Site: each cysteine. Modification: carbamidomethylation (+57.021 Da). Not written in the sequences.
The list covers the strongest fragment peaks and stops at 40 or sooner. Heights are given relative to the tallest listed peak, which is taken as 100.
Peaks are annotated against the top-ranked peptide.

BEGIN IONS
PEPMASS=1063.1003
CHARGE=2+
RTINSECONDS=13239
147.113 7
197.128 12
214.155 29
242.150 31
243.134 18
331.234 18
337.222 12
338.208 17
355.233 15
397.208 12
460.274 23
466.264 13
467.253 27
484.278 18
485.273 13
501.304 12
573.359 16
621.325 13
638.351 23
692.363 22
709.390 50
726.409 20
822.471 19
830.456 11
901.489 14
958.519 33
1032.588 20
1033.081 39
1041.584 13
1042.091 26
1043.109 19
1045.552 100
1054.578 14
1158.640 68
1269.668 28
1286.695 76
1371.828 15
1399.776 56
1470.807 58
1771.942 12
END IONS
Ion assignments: 147.113 y1; 331.234 y3; 460.274 y4; 573.359 y5; 830.456 y7; 901.489 y8; 958.519 y9; 1045.552 y10; 1158.640 y11; 1286.695 y12; 1399.776 y13; 1470.807 y14; 242.150 b2; 355.233 b3; 484.278 b4; 726.409 b6; 1269.668 y12-17; 337.222 b3-18; 338.208 b3-17; 466.264 b4-18; 467.253 b4-17; 638.351 b5-17; 709.390 b6-17; 822.471 b7-17; 214.155 a2; 1054.578 precursor-17^2; 243.134 internal LE; 485.273 internal LEK(carb)A
Matches:
1. QILEK(carb)AIQLSGAEQLEALK - almost certain, 99%
Error: +3.3 ppm
Explained intensity: 79%
Bond coverage: 15 of 18
Observed mass: 2124.186 Da
Order taken from the database: Q1-I2, E13-Q14, A17-L18

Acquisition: The sample was sourced from Homo sapiens. Digestion: trypsin. The fragments were produced by HCD.